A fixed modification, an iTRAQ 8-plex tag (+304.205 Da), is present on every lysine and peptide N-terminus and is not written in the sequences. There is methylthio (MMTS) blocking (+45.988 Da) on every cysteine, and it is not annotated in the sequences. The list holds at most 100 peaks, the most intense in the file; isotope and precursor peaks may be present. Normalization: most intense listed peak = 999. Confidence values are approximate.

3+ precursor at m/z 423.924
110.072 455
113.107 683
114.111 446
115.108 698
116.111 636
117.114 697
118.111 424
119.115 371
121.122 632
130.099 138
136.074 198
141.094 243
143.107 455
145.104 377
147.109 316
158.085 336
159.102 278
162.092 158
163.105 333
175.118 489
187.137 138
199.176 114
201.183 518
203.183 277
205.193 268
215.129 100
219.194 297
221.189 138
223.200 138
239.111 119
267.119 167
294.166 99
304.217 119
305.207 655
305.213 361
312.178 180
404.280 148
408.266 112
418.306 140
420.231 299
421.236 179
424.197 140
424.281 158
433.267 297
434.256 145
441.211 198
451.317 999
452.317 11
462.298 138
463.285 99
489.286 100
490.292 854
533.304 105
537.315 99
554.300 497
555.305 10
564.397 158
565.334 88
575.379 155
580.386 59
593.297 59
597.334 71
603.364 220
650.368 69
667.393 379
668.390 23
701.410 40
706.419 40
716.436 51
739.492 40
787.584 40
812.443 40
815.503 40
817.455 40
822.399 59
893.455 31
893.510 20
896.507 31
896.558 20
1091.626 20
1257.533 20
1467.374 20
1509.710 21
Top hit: QGILLEHR - 99%
Formula: C49[13C]7H96N17[15N]O15
Calculated mass: 1268.7508 Da
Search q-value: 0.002
Source protein: Peroxiredoxin-like 2A (PRXL2A, Q9BRX8)
Organism: Homo sapiens
Neutral mass: 1268.750 Da
Assigned peaks:
490.29 b2+
115.11 reporter ion
117.11 reporter ion
113.11 reporter ion
116.11 reporter ion
121.12 reporter ion
554.30 y4+
175.12 y1+
110.07 H immonium
114.11 reporter ion
118.11 reporter ion
667.39 y5+
119.12 reporter ion
305.21 cleaved tag
433.27 b1+
603.36 b3+
441.21 y3+
312.18 y2+
575.38 a3+
462.30 a2+
294.17 y2-H2O+
650.37 y5-NH3+
668.39 y5+ isotope
555.31 y4+ isotope

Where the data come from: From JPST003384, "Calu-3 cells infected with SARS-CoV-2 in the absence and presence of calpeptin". Organism of origin: Homo sapiens. The sample: strain: Calu-3; material: cells. Proteins were subjected to digestion with trypsin. Measurements were performed with TripleTOF 5600 as the instrument.